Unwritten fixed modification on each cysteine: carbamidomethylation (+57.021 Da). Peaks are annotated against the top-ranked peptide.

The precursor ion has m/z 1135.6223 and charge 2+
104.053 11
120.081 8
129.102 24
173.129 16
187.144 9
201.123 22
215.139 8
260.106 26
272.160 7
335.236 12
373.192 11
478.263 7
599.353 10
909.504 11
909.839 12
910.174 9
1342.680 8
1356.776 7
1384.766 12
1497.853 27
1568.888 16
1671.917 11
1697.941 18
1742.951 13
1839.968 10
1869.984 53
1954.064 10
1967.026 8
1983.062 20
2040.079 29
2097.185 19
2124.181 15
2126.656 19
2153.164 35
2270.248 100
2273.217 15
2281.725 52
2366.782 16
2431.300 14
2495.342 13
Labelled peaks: {"1671.917": "y16", "1742.951": "y17 +A", "201.123": "b2 +SI", "272.160": "b3 +A", "599.353": "b6 +QKA", "1384.766": "b13", "1497.853": "b14 +I", "1568.888": "b15 +A", "1697.941": "b16 +E", "1869.984": "b18 +GD", "1983.062": "b19 +L", "2040.079": "b20 +G", "2153.164": "b21 +I", "173.129": "a2", "1356.776": "a13", "2270.248": "parent", "373.192": "internal CVI"}
Proposed sequence: SIAQKAGTIVRCVIAEGDLGIV
Estimated confidence: probable, 90%
Chemical formula: C98H172N28O31S | Mass error: -7.2 ppm | Intensity explained: 55% | Backbone bonds with an ion: 12 of 21 | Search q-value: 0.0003 | Protein match: 3'(2'),5'-bisphosphate nucleotidase 1 (Bpnt1, Q9Z0S1) | Location: 17-38 | Stretches of unproven order: S1-I2, Q4-K5, G7-V13, G17-D18

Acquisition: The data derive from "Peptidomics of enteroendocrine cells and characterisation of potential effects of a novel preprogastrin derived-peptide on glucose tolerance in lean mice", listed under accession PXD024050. The sample material stems from Mus musculus. No enzymatic digestion preceded the measurement of these peptides. The instrument was Q Exactive.